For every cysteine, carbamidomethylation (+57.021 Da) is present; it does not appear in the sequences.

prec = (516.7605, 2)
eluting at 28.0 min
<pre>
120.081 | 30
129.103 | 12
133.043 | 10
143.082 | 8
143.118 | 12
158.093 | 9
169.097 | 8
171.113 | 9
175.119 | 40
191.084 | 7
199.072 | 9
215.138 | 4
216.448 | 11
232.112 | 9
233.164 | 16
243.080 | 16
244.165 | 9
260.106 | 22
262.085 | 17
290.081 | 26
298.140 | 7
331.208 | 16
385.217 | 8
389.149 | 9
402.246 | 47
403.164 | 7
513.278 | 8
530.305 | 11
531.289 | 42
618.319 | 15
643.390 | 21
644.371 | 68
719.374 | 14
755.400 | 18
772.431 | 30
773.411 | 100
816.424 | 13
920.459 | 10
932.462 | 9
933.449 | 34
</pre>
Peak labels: y1 175.119 | y3 331.208 | y4 402.246 | y5 531.289 | y6 644.371 | y7 773.411 | y8 933.449 | b2 260.106 | b3 389.149 | y1-NH3 158.093 | y4-NH3 385.217 | y7-H2O 755.400 | a2 232.112 | internal-CE-CO 262.085 | internal-CE 290.081 | internal-CEI 403.164 | imm C(cam) 133.043
Matches:
1. VCEIQ[+0.9840]AGVR [0.98]
Calculated mass: 1031.5070 Da
Precursor error: -0.5 ppm
Explained intensity: 62%
Backbone bonds with an ion: 7 of 8
Precursor neutral mass: 1031.506 Da
Order taken from the database: G7-V8

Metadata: The sample material stems from Mus musculus. The digestion used trypsin. Instrument used: Q Exactive. Fragmentation used: HCD.